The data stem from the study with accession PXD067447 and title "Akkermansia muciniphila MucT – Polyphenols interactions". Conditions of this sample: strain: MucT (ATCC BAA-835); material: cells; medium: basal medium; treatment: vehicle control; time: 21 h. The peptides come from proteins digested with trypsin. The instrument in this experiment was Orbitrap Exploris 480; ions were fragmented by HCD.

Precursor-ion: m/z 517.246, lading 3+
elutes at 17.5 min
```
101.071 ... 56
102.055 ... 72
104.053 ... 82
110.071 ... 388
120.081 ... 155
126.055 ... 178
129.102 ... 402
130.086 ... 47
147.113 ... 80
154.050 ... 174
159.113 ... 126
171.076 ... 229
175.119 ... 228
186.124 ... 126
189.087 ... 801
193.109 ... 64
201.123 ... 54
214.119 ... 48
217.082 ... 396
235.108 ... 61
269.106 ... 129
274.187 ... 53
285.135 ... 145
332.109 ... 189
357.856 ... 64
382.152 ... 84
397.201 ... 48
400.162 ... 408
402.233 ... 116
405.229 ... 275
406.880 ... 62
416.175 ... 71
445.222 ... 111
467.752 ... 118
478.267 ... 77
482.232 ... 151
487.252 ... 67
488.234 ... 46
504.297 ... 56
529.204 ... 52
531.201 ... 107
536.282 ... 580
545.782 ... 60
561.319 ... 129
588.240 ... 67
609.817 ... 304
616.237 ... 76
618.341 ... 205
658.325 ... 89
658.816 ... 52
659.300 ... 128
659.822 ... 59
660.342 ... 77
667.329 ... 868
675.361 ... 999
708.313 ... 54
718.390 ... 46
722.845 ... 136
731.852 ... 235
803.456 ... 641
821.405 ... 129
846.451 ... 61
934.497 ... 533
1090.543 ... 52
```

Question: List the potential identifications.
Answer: SEDFHMKGGGVMVR (confidence 0.99)

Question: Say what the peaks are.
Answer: 102.055 is imm. E, 104.053 is imm. M, 110.071 is imm. H, 120.081 is imm. F, 175.119 is y1, 186.124 is int. KG, 189.087 is a2, 214.119 is int. GGV, 217.082 is b2, 269.106 is int. HM, 274.187 is y2, 285.135 is int. FH, 332.109 is b3, 397.201 is int. HMK, 400.162 is int. DFH, 402.233 is y8 2+, 405.229 is y3, 406.880 is y11 3+, 416.175 is int. FHM, 445.222 is y12 3+, 467.752 is y9 2+, 488.234 is y13 3+, 504.297 is y4, 529.204 is int. EDFH, 531.201 is int. DFHM, 536.282 is y10 2+, 561.319 is y5, 588.240 is a5, 609.817 is y11 2+, 616.237 is b5, 618.341 is y6, 658.816 is y12-NH3 2+, 667.329 is y12 2+, 675.361 is y7, 722.845 is y13-H2O 2+, 731.852 is y13 2+, 803.456 is y8, 934.497 is y9